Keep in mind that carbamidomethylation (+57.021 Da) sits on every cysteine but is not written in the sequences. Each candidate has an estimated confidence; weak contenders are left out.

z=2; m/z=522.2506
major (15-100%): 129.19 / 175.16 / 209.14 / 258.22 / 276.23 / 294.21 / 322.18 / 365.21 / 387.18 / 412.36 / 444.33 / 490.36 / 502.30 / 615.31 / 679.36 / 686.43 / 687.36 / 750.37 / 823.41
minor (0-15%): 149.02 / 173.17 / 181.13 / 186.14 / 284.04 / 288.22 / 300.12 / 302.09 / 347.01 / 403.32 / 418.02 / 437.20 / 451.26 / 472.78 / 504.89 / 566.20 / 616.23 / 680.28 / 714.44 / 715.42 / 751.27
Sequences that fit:
#1 GVHALDEM[Oxidation]R, probability 0.99
Monoisotopic mass: 1042.4866 Da; Mass error: +0.1 ppm; Bond coverage: 7 of 8; Order not shown by the fragments: G1-V2
Identified fragments:
129.19,a2
175.16,y1
276.23,b3-H2O
294.21,b3
322.18,y2
365.21,b4
444.33,y7^2
451.26,y3
566.20,y4
679.36,y5
680.28,y5 isotope
750.37,y6
751.27,y6 isotope

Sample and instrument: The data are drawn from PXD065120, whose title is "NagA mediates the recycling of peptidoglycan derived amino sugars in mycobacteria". The sample derives from Mycolicibacterium smegmatis. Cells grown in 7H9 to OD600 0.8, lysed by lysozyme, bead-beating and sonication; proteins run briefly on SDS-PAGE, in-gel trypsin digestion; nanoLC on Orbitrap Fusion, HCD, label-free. Experimental condition: material: whole cells; medium: Middlebrook 7H9; time: mid-exponential phase (OD600 0.8); genotype: nagA deletion mutant. The protease used was trypsin. Instrument | Orbitrap Fusion. The fragment scans are low resolution (about ±0.5 m/z).